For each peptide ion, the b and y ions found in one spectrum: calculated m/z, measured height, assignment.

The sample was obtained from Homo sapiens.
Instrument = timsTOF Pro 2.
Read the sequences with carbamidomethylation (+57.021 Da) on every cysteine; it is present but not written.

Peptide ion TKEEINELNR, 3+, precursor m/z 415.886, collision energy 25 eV
289.16   38 = y2, 359.19   80 = b3, 402.25   41 = y3, 488.24   66 = b4, 531.29   73 = y4, 601.32   36 = b5, 645.33   100 = y5, 715.36   54 = b6, 758.42   51 = y6, 844.40   27 = b7,
887.46   7 = y7

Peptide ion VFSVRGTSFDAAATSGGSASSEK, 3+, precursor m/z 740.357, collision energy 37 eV
334.18   26 = b3, 363.19   20 = y3, 405.19   20 = y9^2+, 450.22   38 = y4, 491.26   25 = b9^2+, 521.26   19 = y5, 548.77   72 = b10^2+, 584.29   17 = b11^2+, 608.29   14 = y6, 619.81   29 = b12^2+,
655.33   22 = b13^2+, 665.31   18 = y7, 693.31   8 = y15^2+, 705.85   19 = b14^2+, 722.33   100 = y8, 747.41   11 = b7, 809.36   37 = y9, 834.45   13 = b8, 910.41   28 = y10, 981.45   9 = y11,
981.52   21 = b9, 986.96   22 = y21^2+, 1052.49   15 = y12, 1096.54   9 = b10, 1167.58   19 = b11, 1238.55   11 = y14, 1238.62   20 = b12, 1309.65   9 = b13, 1410.70   7 = b14

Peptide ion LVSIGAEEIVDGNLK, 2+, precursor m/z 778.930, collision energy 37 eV
300.19   30 = b3, 431.26   22 = y4, 541.33   41 = b6, 546.29   79 = y5, 645.36   53 = y6, 758.44   83 = y7, 799.42   28 = b8, 887.48   59 = y8, 912.50   29 = b9, 1011.57   30 = b10,
1016.53   51 = y9, 1087.56   26 = y10, 1126.60   18 = b11, 1144.58   100 = y11, 1257.67   43 = y12, 1344.70   37 = y13, 1410.75   21 = b14

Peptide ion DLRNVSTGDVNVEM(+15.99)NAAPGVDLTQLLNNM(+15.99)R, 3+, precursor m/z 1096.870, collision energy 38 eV
550.24   100 = y4, 663.32   55 = y5, 743.89   84 = y13^2+, 779.41   57 = y14^2+, 830.88   67 = b15^2+, 901.92   46 = b17^2+, 1009.99   22 = y18^2+, 1028.49   54 = b20^2+, 1059.52   55 = y19^2+, 1171.57   12 = b11,
1193.07   80 = b23^2+, 1270.64   21 = b12, 1370.18   61 = b26^2+, 1486.77   8 = y13, 1546.72   18 = b14